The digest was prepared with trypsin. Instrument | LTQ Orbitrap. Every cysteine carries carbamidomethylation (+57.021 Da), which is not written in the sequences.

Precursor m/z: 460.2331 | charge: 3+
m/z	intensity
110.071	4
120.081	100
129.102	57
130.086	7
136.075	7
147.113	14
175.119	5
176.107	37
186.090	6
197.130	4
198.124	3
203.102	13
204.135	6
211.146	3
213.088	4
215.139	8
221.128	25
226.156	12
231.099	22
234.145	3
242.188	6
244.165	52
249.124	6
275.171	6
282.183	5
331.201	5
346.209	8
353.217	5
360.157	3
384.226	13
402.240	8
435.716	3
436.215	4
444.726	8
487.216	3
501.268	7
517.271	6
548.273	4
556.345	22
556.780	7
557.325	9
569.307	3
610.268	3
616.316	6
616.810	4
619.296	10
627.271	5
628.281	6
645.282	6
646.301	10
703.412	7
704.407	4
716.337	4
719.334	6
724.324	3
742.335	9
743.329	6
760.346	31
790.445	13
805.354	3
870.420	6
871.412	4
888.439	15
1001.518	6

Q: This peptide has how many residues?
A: The peptide is 12 residues long.

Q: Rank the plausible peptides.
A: {"FTELKNEDGTPK": "99%"}

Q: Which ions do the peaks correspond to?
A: immonium F (120.08); y1-H2O+ (129.10); y1-NH3+ (130.09); y1+ (147.11); int. TE-CO (203.10); int. TE-H2O (213.09); a2+ (221.13); y2-H2O+ (226.16); int. TE (231.10); int. LK (242.19); y2+ (244.17); b2+ (249.12); b3-H2O+ (360.16); y4-H2O+ (384.23); y4+ (402.24); y8-H2O++ (435.72); y8-NH3++ (436.22); y8++ (444.73); int. KNED (487.22); y9++ (501.27); y5+ (517.27); y10-H2O++ (556.78); y11++ (616.32); y6-H2O+ (628.28); y6+ (646.30); y7-H2O+ (742.34); y7-NH3+ (743.33); y7+ (760.35); y8-H2O+ (870.42); y8-NH3+ (871.41); y8+ (888.44); y9+ (1001.52)